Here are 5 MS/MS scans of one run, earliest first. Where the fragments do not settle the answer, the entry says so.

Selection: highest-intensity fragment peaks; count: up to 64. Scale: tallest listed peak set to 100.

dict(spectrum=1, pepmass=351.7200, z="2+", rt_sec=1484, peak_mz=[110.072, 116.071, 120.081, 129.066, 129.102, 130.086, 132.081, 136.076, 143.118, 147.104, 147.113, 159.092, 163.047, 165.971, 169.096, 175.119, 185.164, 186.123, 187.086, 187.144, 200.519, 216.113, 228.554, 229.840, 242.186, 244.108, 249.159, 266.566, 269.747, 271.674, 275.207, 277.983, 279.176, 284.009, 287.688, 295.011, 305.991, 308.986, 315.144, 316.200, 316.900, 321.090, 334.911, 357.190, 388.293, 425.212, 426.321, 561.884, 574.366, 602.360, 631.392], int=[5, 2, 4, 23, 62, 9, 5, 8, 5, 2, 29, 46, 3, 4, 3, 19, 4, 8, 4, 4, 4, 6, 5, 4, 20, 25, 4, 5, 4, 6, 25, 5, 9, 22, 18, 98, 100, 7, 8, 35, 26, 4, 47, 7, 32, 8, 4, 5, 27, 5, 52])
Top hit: AGWLKK, probability 0.80; else AGWIKK, probability 0.15
Marked peaks, assuming the first: b2 (129.066) | y1-H2O (129.102) | y1-NH3 (130.086) | y1 (147.113) | Imm-W (159.092) | y2 (275.207) | y4-NH3 2+ (279.176) | y4 2+ (287.688) | b3 (315.144) | y5 2+ (316.200) | internal GWL (357.190) | y3 (388.293) | y4 (574.366) | y5 (631.392)

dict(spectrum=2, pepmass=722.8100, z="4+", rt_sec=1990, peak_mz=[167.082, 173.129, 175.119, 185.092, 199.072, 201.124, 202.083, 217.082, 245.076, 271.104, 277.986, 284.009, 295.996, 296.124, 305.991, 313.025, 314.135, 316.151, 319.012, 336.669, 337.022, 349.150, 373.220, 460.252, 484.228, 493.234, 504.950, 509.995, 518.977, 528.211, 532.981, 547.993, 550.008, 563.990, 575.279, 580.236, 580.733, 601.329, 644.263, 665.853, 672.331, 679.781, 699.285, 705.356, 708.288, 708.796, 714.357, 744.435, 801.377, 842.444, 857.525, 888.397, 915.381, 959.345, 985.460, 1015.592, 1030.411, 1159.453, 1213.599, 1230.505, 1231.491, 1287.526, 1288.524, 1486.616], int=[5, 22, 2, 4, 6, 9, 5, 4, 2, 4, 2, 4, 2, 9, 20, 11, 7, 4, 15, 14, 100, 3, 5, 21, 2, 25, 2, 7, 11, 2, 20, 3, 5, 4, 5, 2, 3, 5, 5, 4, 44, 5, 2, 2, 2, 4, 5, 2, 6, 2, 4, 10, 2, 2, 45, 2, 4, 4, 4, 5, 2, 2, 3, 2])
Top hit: SLDLDHSM(+15.99)DEAGAGASNSEPSEPDSPTR, probability 0.99
Marked peaks: internal PS-H2O (167.082) | a2 (173.129) | y1 (175.119) | internal PS (185.092) | internal SE-H2O (199.072) | b2 (201.124) | internal SN (202.083) | internal SE (217.082) | internal DE (245.076) | internal SEP-H2O (296.124) | internal SEP (314.135) | b3 (316.151) | y6 2+ (336.669) | y3 (373.220) | y4 (460.252) | y9-H2O 2+ (484.228) | y9 2+ (493.234) | y5 (575.279) | b10 2+ (580.236) | b12 2+ (644.263) | y6 (672.331) | b13 2+ (679.781) | b14-H2O 2+ (699.285) | b14 2+ (708.288) | y7 (801.377) | y8 (888.397) | b8 (915.381) | y9 (985.460) | b9 (1030.411) | b10 (1159.453) | b11 (1230.505) | b12 (1287.526) | b15 (1486.616)

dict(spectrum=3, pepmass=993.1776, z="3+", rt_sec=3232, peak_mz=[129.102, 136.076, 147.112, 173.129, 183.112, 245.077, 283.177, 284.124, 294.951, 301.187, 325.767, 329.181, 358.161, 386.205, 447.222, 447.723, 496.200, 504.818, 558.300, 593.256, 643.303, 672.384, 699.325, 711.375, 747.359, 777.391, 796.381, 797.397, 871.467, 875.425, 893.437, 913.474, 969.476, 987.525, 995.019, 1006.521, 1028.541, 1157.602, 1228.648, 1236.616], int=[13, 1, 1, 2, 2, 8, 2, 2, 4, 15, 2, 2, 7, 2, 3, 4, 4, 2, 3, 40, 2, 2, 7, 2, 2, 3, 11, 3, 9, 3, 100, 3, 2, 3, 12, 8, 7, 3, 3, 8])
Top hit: DEIKPQGFISLQGTQVTELPPGPEDPGK, probability 0.90
Marked peaks: y1-H2O (129.102) | y1 (147.112) | b2 (245.077) | y3-H2O (283.177) | internal GPE (284.124) | y3 (301.187) | internal SLQ (329.181) | b3 (358.161) | internal SLQG (386.205) | y9 2+ (447.222) | b10 2+ (558.300) | internal PPGPED (593.256) | y7 (699.325) | b6 (711.375) | y8 (796.381) | b16 2+ (871.467) | y17 2+ (875.425) | y9 (893.437) | b17-NH3 2+ (913.474) | y10 (1006.521) | b9 (1028.541) | b11 (1228.648) | y12 (1236.616)

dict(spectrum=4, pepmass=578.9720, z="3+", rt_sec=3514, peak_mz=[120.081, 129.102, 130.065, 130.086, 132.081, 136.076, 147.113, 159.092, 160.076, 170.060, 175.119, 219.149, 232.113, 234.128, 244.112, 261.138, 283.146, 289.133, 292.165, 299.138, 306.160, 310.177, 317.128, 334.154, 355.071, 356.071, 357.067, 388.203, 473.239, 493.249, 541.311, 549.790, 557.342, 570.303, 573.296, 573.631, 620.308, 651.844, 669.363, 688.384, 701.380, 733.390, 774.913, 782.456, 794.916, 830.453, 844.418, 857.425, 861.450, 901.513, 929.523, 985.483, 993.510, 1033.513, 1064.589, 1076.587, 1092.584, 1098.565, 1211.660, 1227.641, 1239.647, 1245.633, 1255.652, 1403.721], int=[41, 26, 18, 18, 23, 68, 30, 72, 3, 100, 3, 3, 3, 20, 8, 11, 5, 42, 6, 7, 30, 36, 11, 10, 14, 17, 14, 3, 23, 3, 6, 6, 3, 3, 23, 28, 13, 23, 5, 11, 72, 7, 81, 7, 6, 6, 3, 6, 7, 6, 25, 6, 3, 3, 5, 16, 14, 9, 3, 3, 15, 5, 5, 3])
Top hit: WFVLRGDQLFYYK, probability 0.99
Marked peaks: Imm-F (120.081) | y1-H2O (129.102) | y1-NH3 (130.086) | Imm-Y (136.076) | y1 (147.113) | Imm-W (159.092) | y2-H2O (292.165) | a2 (306.160) | y2 (310.177) | b2 (334.154) | y3 (473.239) | b8-NH3 2+ (493.249) | b9-NH3 2+ (549.790) | precursor-NH3 3+ (573.296) | precursor-NH3 3+ iso1 (573.631) | y4 (620.308) | y10 2+ (651.844) | y11 2+ (701.380) | y5 (733.390) | y12 2+ (774.913) | y6-NH3 (844.418) | b7-NH3 (857.425) | y6 (861.450) | b8-NH3 (985.483) | b9-NH3 (1098.565) | b10-NH3 (1245.633)

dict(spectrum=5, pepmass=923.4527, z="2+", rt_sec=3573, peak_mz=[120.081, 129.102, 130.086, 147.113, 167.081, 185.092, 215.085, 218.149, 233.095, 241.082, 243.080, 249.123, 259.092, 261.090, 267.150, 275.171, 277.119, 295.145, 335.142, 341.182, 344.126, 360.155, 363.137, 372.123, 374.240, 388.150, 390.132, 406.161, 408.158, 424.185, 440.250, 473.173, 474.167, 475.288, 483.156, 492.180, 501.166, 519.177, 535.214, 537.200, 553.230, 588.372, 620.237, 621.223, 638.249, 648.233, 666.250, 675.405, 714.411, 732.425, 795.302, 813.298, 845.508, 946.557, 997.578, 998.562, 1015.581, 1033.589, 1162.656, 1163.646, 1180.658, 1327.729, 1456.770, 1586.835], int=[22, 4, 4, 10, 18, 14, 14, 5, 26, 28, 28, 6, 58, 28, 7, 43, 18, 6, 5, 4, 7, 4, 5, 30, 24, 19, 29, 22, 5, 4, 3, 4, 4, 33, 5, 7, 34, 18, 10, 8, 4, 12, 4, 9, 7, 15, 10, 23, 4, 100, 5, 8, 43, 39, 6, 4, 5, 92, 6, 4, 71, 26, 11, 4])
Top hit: EMEEFFSTLGSLTVGAK, probability 0.99
Marked peaks: Imm-F (120.081) | y1-H2O (129.102) | y1-NH3 (130.086) | y1 (147.113) | y2 (218.149) | a2 (233.095) | internal EE-H2O (241.082) | b2-H2O (243.080) | internal EF-CO (249.123) | internal EE (259.092) | b2 (261.090) | internal FF-CO (267.150) | y3 (275.171) | internal EF (277.119) | internal FF (295.145) | b3-H2O (372.123) | y4 (374.240) | internal EEF-H2O (388.150) | b3 (390.132) | internal EEF (406.161) | internal EFF (424.185) | y5 (475.288) | b4-H2O (501.166) | b4 (519.177) | internal MEEF (537.200) | internal EEFF (553.230) | y6 (588.372) | a5 (638.249) | b5-H2O (648.233) | b5 (666.250) | y7 (675.405) | y8-H2O (714.411) | y8 (732.425) | b6-H2O (795.302) | y9 (845.508) | y10 (946.557) | y11-H2O (1015.581) | y11 (1033.589) | y12-H2O (1162.656) | y12 (1180.658) | y13 (1327.729) | y14 (1456.770)

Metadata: Organism: Homo sapiens. Protease used: trypsin. Fragmentation | HCD.